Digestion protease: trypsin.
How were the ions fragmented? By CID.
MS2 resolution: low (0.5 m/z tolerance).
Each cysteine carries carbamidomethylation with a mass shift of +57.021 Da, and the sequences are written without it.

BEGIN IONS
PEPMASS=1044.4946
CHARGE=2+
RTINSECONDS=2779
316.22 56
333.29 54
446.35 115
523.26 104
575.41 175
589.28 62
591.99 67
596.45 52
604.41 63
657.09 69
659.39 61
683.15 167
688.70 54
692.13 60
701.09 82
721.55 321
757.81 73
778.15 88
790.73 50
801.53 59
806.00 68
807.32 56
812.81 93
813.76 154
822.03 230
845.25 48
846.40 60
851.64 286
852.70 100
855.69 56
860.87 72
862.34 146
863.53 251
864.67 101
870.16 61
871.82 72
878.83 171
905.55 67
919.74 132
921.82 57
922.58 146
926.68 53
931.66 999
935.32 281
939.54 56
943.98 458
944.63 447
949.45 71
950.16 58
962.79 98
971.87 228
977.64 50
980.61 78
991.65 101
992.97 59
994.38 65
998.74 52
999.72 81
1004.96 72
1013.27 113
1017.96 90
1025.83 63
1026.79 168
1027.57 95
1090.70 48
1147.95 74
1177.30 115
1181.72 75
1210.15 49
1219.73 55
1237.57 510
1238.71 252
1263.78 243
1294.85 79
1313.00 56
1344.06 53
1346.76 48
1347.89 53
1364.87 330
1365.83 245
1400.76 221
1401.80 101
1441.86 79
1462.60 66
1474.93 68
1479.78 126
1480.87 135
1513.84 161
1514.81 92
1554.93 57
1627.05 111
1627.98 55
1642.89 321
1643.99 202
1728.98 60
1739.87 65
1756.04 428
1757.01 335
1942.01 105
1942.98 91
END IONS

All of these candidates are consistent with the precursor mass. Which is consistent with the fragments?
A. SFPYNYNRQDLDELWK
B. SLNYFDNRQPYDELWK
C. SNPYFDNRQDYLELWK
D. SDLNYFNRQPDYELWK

Candidate C: SNPYFDNRQDYLELWK. Count the b and y ions that match: 13 for A, 14 for B, 23 for C and 13 for D.

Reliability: 0.99
Matched peaks: 333.29 (y2); 446.35 (y3); 575.41 (y4); 683.15 (y10^2); 688.70 (y5); 701.09 (b11^2); 822.03 (b13^2); 851.64 (y6); 852.70 (y6+i); 878.83 (b14^2); 935.32 (y14-H2O^2); 943.98 (y14^2); 971.87 (b15^2); 977.64 (b8-NH3); 1219.73 (b10-H2O); 1237.57 (b10); 1238.71 (b10+i); 1346.76 (y10-H2O); 1347.89 (y10-NH3); 1364.87 (y10); 1365.83 (y10+i); 1400.76 (b11); 1401.80 (b11+i); 1479.78 (y11); 1480.87 (y11+i); 1513.84 (b12); 1514.81 (b12+i); 1627.05 (y12); 1627.98 (y12+i); 1642.89 (b13); 1643.99 (b13+i); 1756.04 (b14); 1757.01 (b14+i); 1942.01 (b15); 1942.98 (b15+i)